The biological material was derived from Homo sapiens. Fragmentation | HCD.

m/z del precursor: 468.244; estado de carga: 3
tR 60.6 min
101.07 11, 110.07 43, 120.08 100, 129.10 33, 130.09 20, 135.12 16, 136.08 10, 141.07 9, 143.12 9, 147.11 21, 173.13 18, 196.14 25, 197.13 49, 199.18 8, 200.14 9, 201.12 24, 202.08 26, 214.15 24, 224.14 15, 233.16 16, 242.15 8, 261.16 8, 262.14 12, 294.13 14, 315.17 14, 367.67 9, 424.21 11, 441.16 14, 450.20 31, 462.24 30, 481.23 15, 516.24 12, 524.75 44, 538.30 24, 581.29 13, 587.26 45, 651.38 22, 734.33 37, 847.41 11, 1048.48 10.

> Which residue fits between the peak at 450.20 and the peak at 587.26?
Taking the difference yields 137.06, in agreement with histidine (H), residue mass 137.06.

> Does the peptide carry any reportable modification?
Modifications to report: none.

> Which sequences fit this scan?
QLLSNLFHGMDK, probability 99%

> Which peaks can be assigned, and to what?
Imm-F at 120.08 | y(5) at 587.26 | y(9)^2 at 524.75 | Imm-H at 110.07 | y(6) at 734.33 | y(1)-H2O at 129.10 | y(4) at 450.20 | precursor-H2O^3 at 462.24 | int(SN) at 202.08 | b(5)-H2O at 538.30 | int(LS) at 201.12 | a(2) at 214.15 | b(6)-H2O at 651.38 | y(1) at 147.11 | y(1)-NH3 at 130.09 | int(LS-CO) at 173.13 | int(LF-CO) at 233.16 | y(8)^2 at 481.23 | b(2)-H2O at 224.14 | int(LSN) at 315.17 | y(5)^2 at 294.13 | int(HGMD) at 441.16 | y(10)^2 at 581.29 | y(9)-NH3^2 at 516.24 | y(2) at 262.14 | a(1) at 101.07 | y(7) at 847.41 | y(7)^2 at 424.21 | y(9) at 1048.48 | y(6)^2 at 367.67 | int(LF) at 261.16 | b(2) at 242.15

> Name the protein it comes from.
Eukaryotic translation initiation factor 3 subunit M (EIF3M, Q7L2H7), residues 104 to 115.

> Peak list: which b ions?
b2.